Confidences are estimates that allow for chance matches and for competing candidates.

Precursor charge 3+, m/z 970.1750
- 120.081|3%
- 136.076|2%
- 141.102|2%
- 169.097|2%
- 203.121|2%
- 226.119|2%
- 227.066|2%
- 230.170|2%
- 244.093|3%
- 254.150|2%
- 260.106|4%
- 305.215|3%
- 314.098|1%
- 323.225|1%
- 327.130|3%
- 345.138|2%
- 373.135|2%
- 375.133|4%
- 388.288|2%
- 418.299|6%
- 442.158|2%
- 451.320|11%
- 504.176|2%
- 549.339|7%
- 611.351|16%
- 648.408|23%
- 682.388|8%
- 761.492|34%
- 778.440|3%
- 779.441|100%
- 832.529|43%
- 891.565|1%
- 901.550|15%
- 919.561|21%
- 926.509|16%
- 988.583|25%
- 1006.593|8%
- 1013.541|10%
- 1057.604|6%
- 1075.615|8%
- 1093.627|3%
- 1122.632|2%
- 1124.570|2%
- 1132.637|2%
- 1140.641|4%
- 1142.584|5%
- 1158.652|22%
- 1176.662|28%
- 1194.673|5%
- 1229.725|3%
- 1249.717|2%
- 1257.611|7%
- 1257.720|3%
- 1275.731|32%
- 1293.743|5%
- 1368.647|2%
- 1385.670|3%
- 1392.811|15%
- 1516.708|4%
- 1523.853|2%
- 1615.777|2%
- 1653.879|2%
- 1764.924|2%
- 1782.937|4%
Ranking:
#1 [TMTpro]-IMVLASSSTVVMQDESFPAC[Carbamidomethyl]K[TMTpro] (confidence 0.99)
Modifications: a TMTpro tag on the N-terminus, carbamidomethylation on C20 and a TMTpro tag on K21 | Elemental formula: C114[13C]14H212N26[15N]4O39S3 | Calculated mass: 2907.5041 Da | Mass error: -0.3 ppm | Intensity explained: 87% | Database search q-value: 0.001 | Observed mass: 2907.503 Da | Peptide ends: one end was not made by the enzyme | Order not shown by the fragments: none
Peak labels: 120.08 is immonium F, 141.10 is int. PA-CO, 169.10 is int. PA, 244.09 is int. QD, 260.11 is int. MQ, 305.22 is cleaved tag, 373.14 is int. QDE, 375.13 is int. MQD, 418.30 is b1, 451.32 is y1, 504.18 is int. MQDE, 549.34 is b2, 611.35 is y2, 648.41 is b3, 682.39 is y3, 761.49 is b4, 779.44 is y4, 832.53 is b5, 891.57 is a6, 901.55 is b6-H2O, 919.56 is b6, 926.51 is y5, 988.58 is b7-H2O, 1006.59 is b7, 1013.54 is y6, 1075.62 is b8-H2O, 1093.63 is b8, 1124.57 is y7-H2O, 1142.58 is y7, 1176.66 is b9-H2O, 1194.67 is b9, 1257.61 is y8, 1275.73 is b10-H2O, 1293.74 is b10, 1368.65 is y9-NH3, 1385.67 is y9, 1392.81 is b11, 1516.71 is y10, 1523.85 is b12, 1615.78 is y11

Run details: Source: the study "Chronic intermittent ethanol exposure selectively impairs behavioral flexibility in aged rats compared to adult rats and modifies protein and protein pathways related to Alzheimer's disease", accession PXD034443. Sample origin: Rattus norvegicus. Experimental condition: material: hippocampus; time: young adult (8 weeks old at start); tmt mix: ethanol gavage and water gavage rats; fraction: 14. Digested with trypsin. Source instrument: Q Exactive HF.